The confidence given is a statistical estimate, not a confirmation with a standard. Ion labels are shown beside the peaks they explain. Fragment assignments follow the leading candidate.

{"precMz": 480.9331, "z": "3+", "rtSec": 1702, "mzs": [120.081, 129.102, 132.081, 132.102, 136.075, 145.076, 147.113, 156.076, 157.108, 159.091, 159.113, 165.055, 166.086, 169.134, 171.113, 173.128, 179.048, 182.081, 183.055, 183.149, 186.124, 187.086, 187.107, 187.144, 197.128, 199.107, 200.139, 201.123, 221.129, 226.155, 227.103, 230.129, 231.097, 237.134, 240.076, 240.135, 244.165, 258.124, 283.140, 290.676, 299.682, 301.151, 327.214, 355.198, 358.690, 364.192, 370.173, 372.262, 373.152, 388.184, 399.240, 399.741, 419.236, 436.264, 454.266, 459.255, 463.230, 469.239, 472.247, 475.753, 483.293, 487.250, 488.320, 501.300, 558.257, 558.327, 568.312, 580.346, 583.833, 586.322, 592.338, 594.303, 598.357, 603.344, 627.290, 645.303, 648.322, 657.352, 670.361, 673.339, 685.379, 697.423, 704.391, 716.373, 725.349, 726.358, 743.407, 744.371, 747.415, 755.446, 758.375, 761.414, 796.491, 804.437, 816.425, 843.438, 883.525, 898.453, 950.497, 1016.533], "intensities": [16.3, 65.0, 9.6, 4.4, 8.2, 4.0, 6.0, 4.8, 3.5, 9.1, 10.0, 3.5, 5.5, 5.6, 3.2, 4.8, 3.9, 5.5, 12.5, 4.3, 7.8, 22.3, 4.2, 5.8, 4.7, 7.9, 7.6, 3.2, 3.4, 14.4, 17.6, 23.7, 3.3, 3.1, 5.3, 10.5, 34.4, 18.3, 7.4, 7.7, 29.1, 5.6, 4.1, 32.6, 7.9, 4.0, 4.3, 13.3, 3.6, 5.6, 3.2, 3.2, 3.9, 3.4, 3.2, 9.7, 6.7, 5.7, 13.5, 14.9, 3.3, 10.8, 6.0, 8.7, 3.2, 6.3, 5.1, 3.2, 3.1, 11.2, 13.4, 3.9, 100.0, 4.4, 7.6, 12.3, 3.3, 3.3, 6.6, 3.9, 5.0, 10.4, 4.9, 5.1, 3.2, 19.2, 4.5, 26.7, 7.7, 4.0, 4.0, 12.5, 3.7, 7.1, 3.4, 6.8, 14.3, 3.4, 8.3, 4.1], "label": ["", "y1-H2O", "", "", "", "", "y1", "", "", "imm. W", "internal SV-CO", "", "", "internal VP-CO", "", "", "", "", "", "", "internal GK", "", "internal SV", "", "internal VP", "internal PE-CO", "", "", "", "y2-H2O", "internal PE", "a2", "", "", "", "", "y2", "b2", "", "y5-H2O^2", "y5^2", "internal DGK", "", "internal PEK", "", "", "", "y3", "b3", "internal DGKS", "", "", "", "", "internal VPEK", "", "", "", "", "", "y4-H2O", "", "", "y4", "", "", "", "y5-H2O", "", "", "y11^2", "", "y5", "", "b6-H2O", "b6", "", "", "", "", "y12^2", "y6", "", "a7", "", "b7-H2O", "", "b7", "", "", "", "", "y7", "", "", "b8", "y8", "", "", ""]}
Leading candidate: AWDGKSVVPEKPK
Posterior probability: 99%
Alternative assignments: none
Chemical formula: C66H105N17O19 | Theoretical neutral mass: 1439.7773 Da | Precursor error: +0.1 ppm | Share of listed intensity explained: 59% | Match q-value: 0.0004 | Protein: Gamma-aminobutyric acid receptor subunit alpha-1 (GABRA1, P14867) | Species: Homo sapiens | Precursor neutral mass: 1439.777 Da | Cleavage: one end was not made by the enzyme | Order not shown by the fragments: G4-K5

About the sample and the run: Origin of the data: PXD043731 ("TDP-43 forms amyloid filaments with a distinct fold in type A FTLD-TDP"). Source organism: Homo sapiens. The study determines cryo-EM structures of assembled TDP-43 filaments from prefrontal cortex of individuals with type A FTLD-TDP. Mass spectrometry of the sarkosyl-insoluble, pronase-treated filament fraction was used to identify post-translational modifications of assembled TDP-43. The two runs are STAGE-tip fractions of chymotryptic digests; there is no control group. The peptides result from digestion with chymotrypsin. Measured on Orbitrap Eclipse (HCD).